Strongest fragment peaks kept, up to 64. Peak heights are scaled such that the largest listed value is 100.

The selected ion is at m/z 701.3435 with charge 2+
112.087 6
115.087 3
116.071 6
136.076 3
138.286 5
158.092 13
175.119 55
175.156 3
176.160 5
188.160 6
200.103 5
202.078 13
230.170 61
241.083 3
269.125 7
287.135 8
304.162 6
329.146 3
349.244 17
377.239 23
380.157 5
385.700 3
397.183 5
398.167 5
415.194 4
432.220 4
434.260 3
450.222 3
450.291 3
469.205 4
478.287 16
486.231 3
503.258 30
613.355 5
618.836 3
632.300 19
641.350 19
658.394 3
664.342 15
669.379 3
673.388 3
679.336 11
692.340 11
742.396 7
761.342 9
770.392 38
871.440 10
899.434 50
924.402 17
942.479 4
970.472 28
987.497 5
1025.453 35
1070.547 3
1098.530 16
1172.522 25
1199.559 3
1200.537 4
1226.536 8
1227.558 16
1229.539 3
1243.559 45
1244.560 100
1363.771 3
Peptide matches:
1. (tmt)-FTYEEAQER [99%]
Mods: a TMT 6/10/11-plex tag on the N-terminus | Matched intensity: 61% | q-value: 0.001
Fragment matches:
112.087 6 Imm-R-17
115.087 3 ?
116.071 6 ?
136.076 3 Imm-Y
138.286 5 ?
158.092 13 y1-17
175.119 55 y1
175.156 3 ?
176.160 5 ?
188.160 6 ?
200.103 5 int(AQ)
202.078 13 ?
230.170 61 cleaved tag
241.083 3 ?
269.125 7 ?
287.135 8 y2-17
304.162 6 y2
329.146 3 int(EAQ)
349.244 17 a1
377.239 23 b1
380.157 5 ?
385.700 3 ?
397.183 5 ?
398.167 5 ?
415.194 4 y3-17
432.220 4 y3
434.260 3 ?
450.222 3 ?
450.291 3 a2
469.205 4 ?
478.287 16 b2
486.231 3 y4-17
503.258 30 y4
613.355 5 a3
618.836 3 ?
632.300 19 y5
641.350 19 b3
658.394 3 ?
664.342 15 ?
669.379 3 ?
673.388 3 ?
679.336 11 ?
692.340 11 prec-18^2
742.396 7 a4
761.342 9 y6
770.392 38 b4
871.440 10 a5
899.434 50 b5
924.402 17 y7
942.479 4 a6
970.472 28 b6
987.497 5 ?
1025.453 35 y8
1070.547 3 ?
1098.530 16 b7
1172.522 25 ?
1199.559 3 ?
1200.537 4 ?
1226.536 8 ?
1227.558 16 ?
1229.539 3 ?
1243.559 45 ?
1244.560 100 ?
1363.771 3 ?

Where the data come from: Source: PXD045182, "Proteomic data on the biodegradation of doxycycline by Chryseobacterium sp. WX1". The sample was sourced from Chryseobacterium sp. P567. Conditions of this sample: strain: WX1; material: cells; time: 24 h; medium: doxycycline degradation medium. The protease here was trypsin. Fragmentation by HCD; spectra measured on Orbitrap Exploris 480.